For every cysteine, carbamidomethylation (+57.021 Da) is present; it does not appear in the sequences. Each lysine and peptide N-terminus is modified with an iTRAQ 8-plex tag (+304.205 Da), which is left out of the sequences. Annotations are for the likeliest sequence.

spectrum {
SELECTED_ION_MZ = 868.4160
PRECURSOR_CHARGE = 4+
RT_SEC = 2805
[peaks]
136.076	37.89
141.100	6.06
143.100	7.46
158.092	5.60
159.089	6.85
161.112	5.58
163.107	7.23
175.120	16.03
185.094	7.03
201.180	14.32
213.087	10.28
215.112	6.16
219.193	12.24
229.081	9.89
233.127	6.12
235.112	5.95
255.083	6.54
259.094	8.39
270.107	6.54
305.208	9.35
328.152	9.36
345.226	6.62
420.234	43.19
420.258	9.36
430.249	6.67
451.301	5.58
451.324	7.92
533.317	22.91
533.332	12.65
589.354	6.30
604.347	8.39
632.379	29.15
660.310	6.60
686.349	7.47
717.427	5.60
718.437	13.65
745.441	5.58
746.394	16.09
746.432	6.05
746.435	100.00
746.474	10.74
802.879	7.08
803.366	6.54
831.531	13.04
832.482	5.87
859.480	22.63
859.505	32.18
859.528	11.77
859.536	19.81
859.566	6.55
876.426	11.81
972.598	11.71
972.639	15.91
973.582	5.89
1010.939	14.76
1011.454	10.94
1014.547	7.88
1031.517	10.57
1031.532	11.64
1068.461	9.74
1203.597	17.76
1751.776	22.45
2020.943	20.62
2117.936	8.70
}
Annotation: 175.12 y1 +R, 345.23 y3 +LG, 589.35 y5 +MI, 859.51 y7 +RN, 430.25 y7(2+), 1031.53 y9 +GD, 1203.60 y11 +GD, 802.88 y16(2+), 876.43 y17(2+) +F, 2020.94 y20 +GPD, 420.23 b1 +D, 533.32 b2 +L, 746.44 b4 +VN, 859.53 b5 +I, 972.60 b6 +L, 158.09 y1-NH3, 215.11 y2-NH3, 2117.94 y21-NH3, 831.53 a5, 185.09 internal-PD-CO, 213.09 internal-PD, 270.11 internal-GPD, 136.08 immonium Y
Putative peptide: DLVNILYAENGPDFGAASDGDGDRNMILGR selected as M+1 (0.75); or DLVNILYAEN[Deamidated]GPDFGAASDGDGN[Deamidated]RNMILGR (0.05)

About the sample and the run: This one is from Arachis hypogaea. Sample conditions: run type: fraction series; material: shell; extract: high-pH reversed-phase peptide fraction; itraq channels: mixed treatment conditions. The peptides result from digestion with trypsin. Measured on TripleTOF 5600.